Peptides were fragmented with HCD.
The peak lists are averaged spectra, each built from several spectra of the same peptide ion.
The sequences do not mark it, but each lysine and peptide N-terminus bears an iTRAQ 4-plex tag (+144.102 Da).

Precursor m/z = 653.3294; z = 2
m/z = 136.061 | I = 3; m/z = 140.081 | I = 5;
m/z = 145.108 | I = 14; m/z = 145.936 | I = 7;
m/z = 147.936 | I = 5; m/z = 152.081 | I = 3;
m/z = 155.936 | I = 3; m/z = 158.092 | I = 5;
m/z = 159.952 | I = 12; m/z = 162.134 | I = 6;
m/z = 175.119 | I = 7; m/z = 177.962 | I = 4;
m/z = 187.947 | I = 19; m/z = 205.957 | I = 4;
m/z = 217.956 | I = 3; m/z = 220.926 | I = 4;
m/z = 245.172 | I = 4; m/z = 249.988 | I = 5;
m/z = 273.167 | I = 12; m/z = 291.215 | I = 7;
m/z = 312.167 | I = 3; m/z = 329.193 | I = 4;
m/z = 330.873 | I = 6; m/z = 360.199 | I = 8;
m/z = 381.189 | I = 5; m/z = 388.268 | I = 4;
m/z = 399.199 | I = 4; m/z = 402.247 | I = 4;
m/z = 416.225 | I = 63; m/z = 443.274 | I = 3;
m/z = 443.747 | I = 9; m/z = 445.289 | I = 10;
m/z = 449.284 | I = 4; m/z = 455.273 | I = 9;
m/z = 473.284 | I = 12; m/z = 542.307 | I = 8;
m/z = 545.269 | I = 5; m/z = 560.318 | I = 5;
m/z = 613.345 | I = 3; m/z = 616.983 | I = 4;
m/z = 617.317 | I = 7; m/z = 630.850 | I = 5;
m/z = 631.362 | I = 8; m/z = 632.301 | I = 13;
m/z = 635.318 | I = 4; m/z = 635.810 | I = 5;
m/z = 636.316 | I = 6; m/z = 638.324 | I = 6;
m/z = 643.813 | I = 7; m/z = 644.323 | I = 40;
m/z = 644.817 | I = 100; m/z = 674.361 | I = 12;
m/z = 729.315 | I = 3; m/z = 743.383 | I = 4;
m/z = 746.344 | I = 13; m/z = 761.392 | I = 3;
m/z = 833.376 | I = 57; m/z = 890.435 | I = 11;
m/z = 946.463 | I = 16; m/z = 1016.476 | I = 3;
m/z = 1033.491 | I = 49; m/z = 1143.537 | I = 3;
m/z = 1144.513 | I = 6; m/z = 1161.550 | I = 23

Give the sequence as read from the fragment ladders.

The precursor at m/z 653.3294 with charge 2+ has a neutral mass of 1304.644 Da.

Here is the y series, read from the C-terminus and starting from water plus a proton (19.018):
y1 175.119: +156.101 = R
y3 329.193: +154.074 = possibly G + P
y4 416.225: +87.032 = S
y5 545.269: +129.044 = E
y6 632.301: +87.032 = S
y7 746.344: +114.043 = N
y8 833.376: +87.032 = S
y9 946.463: +113.087 = L/I
y10 1033.491: +87.028 = S
The last y ion falls 272.16 short of MH+, which corresponds to Q with the terminal +144.10

b ladder as read from the N-terminus, with a proton (1.007) as the base:
b1 273.167: +272.160 = Q with the terminal +144.10
b2 360.199: +87.032 = S
b3 473.284: +113.085 = L/I
b4 560.318: +87.034 = S
b5 674.361: +114.043 = N
b6 761.392: +87.031 = S
b7 890.435: +129.043 = E

Result: QSLSNSES<gap 154.074>R, incomplete where a mass is shown. L = Leu or Ile.

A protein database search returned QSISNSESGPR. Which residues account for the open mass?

- GP: calculated 154.074, observed 154.074
Total: 1304.644 Da calculated, 1304.644 Da from the precursor.

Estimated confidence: 99%
Peak labels: {"y1": 175.119, "y3": 329.193, "y4": 416.225, "y5": 545.269, "y6": 632.301, "y7": 746.344, "y8": 833.376, "y9": 946.463, "y10": 1033.491, "b1": 273.167, "b2": 360.199, "b3": 473.284, "b4": 560.318, "b5": 674.361, "b6": 761.392, "b7": 890.435, "y1-NH3": 158.092, "y3-NH3": 312.167, "y4-NH3": 399.199, "y7-NH3": 729.315, "b3-H2O": 455.273, "b4-H2O": 542.307, "b6-H2O": 743.383, "b9-H2O": 1016.476, "a1": 245.172, "a3": 445.289, "precursor-H2O++": 644.323, "precursor-NH3++": 644.817, "whole tag": 145.108}